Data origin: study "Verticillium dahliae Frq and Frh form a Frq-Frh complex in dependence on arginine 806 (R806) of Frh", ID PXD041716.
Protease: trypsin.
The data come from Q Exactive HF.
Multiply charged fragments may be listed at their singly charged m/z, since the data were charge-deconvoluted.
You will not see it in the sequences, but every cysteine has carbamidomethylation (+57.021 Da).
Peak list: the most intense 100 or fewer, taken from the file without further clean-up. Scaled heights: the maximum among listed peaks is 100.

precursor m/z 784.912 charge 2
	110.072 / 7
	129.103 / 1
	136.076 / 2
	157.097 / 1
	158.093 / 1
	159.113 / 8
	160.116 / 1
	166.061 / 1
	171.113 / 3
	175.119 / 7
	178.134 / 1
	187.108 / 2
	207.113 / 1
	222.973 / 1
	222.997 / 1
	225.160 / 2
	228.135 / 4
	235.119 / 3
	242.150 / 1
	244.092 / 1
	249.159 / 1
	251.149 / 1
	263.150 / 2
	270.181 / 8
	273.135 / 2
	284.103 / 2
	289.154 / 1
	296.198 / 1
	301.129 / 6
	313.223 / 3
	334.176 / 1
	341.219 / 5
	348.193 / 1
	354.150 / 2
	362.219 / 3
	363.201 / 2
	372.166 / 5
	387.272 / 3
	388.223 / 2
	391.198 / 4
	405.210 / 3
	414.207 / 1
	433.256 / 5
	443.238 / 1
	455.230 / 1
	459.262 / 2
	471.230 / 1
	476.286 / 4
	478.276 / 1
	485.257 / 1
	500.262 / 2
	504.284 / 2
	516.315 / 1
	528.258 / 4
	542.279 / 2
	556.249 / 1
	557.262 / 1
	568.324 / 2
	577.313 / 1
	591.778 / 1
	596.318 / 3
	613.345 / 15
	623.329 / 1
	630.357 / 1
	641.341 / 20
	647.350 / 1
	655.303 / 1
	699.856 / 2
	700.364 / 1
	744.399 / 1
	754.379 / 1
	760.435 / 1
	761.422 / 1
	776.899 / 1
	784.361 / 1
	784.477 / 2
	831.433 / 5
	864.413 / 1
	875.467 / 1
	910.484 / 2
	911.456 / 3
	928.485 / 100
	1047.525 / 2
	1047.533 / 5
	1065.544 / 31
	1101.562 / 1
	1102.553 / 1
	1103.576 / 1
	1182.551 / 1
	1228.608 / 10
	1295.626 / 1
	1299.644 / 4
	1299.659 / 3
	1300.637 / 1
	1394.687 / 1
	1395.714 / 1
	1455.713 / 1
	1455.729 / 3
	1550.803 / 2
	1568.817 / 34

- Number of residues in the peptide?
  Its length is 14 residues.

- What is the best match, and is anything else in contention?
  IGVAYHPSNNELVR
ID confidence: firm
Also possible: none

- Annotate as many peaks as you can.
  928.485 -> y8; 1568.817 -> precursor; 1065.544 -> y9; 641.341 -> b6; 613.345 -> a6; 1228.608 -> y10; 270.181 -> b3; 110.072 -> Imm-H; 175.119 -> y1; 301.129 -> internal YH; 372.166 -> internal AYH; 1047.533 -> y9-H2O; 831.433 -> y7; 341.219 -> b4; 391.198 -> internal GVAY; 476.286 -> a5; 1299.644 -> y11; 228.135 -> internal GVA; 313.223 -> a4; 911.456 -> y8-NH3; 387.272 -> y3; 171.113 -> b2; 1455.729 -> y13; 235.119 -> internal HP; 504.284 -> b5; 273.135 -> internal YH-CO; 136.076 -> Imm-Y; 699.856 -> y12²⁺; 1300.637 -> y11 M+1; 744.399 -> y6; 1182.551 -> b11; 623.329 -> b6-H2O; 129.103 -> internal GV-CO; 700.364 -> y12²⁺ M+1; 244.092 -> internal NE; 630.357 -> y5; 334.176 -> internal VAY; 655.303 -> internal PSNNEL; 591.778 -> b11²⁺; 516.315 -> y4; 157.097 -> internal GV; 158.093 -> y1-NH3

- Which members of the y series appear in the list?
  y1, y3, y4, y5, y6, y7, y8, y9, y10, y11, y12 and y13.

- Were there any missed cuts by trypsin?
  Zero missed sites.

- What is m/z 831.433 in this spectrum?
  m/z 831.433 is assigned as y7, that is, the last 7 residues (SNNELVR), charge 1+.

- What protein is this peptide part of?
  40S ribosomal protein S8 (VDGE_07517, A0A444RKI7), residues 115 to 128; the same sequence is also encoded elsewhere (other genes: 1).